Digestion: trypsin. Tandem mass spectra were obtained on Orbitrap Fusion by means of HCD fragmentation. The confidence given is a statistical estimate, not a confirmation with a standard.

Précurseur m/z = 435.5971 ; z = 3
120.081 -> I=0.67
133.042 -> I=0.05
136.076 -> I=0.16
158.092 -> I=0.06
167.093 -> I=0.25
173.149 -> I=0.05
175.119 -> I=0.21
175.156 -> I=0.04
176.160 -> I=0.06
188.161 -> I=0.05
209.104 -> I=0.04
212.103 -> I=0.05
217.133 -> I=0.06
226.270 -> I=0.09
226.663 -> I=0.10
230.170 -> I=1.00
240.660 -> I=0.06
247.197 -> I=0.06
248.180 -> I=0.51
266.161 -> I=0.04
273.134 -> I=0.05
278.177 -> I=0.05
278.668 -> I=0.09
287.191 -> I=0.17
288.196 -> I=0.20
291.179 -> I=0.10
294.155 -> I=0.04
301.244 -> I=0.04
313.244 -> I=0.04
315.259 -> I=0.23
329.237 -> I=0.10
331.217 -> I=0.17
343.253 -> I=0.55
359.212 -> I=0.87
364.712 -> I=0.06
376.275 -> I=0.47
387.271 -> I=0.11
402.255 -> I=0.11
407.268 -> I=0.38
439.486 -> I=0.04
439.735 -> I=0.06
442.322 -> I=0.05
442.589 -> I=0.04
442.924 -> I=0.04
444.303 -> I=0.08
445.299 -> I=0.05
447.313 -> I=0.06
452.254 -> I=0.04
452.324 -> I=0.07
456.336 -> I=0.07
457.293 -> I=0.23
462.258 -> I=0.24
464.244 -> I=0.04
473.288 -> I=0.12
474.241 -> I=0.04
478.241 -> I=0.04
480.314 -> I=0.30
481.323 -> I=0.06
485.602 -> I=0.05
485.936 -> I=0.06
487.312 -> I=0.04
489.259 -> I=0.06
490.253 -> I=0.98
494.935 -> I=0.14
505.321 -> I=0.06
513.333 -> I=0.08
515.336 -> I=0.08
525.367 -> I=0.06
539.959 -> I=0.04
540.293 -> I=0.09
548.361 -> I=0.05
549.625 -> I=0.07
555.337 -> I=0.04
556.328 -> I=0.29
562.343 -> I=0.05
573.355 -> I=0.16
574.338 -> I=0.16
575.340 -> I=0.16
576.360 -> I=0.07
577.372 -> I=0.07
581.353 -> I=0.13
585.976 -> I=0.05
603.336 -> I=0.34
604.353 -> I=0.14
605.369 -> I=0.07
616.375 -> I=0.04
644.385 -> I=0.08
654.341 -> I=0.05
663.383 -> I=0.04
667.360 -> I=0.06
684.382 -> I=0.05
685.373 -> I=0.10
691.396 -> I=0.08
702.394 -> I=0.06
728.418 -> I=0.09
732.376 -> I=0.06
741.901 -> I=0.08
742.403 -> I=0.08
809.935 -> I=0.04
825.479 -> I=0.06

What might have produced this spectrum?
{"[+229.1629]-LHPFH[+57.0215]VIR": "90%"}

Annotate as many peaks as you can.
175.119 y1, 387.271 y3, 581.353 y4, 291.179 y4^2, 728.418 y5, 364.712 y5^2, 825.479 y6, 343.253 b1, 480.314 b2, 240.660 b2^2, 158.092 y1-17, 315.259 a1, 120.081 imm F, 230.170 tag ion

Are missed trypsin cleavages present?
None present.

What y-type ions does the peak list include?
y1, y3, y4, y5 and y6.

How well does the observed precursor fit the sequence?
The theoretical value, m/z 435.5978, yields a relative error of -1.6 ppm.